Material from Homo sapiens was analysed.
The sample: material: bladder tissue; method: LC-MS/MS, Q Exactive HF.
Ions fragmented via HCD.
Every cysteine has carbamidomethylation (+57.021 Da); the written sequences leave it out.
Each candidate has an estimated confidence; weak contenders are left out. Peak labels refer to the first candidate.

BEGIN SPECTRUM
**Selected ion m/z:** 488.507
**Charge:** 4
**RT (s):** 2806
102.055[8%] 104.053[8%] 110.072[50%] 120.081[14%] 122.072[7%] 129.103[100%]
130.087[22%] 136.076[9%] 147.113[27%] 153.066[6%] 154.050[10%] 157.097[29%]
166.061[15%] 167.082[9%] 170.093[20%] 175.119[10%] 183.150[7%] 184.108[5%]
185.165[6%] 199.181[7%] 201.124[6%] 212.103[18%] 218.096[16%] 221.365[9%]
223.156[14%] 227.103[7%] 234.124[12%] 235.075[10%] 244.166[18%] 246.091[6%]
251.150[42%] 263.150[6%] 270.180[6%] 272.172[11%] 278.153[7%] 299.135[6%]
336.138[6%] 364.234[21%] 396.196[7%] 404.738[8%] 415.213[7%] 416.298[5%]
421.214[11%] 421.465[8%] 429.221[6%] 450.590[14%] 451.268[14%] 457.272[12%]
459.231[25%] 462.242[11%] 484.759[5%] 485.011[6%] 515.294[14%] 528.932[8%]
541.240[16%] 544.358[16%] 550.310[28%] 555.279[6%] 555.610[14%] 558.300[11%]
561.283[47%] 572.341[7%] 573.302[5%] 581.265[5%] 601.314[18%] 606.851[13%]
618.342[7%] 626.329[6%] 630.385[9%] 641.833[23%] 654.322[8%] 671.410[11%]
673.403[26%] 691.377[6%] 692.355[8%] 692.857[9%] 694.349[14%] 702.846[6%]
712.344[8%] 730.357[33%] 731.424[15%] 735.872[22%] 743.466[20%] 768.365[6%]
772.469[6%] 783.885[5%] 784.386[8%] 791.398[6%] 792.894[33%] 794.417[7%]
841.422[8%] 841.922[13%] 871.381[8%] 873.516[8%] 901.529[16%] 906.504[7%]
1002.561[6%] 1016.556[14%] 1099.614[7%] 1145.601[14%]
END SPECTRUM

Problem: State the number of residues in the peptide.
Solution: Its length is 18 residues.

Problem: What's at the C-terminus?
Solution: That is lysine (K).

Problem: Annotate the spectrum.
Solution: 147.11: y1; 278.15: y2; 462.24: y4; 618.34: y5; 731.42: y6; 901.53: y8; 451.27: y8²⁺; 1016.56: y9; 1145.60: y10; 573.30: y10²⁺; 641.83: y11²⁺; 692.36: y12²⁺; 735.87: y13²⁺; 792.89: y14²⁺; 528.93: y14³⁺; 841.42: y15²⁺; 561.28: y15³⁺; 421.21: y15⁴⁺; 157.10: b2; 270.18: b3; 130.09: y1-NH3; 601.31: y5-NH3; 783.89: y14-H2O²⁺; 784.39: y14-NH3²⁺; 459.23: b9-H2O²⁺; 129.10: a2; 184.11: internal PN-CO; 212.10: internal PN; 299.14: internal PNS; 102.06: immonium E; 104.05: immonium M; 110.07: immonium H; 421.47: y15⁴⁺ 13C; 692.86: y12²⁺ 13C; 841.92: y15²⁺ 13C

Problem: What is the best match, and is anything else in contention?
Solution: GVLPNSTHEDGILRPSMK (confidence 99%)
Another precursor seems to contribute: IHLPETVEQLRK, 3+, precursor 488.28. Ions: 251.15: b2; 364.23: b3; 416.30: y3; 544.36: y4; 673.40: y5; 691.38: b6; 772.47: y6; 873.52: y7; 1002.56: y8; 1099.61: y9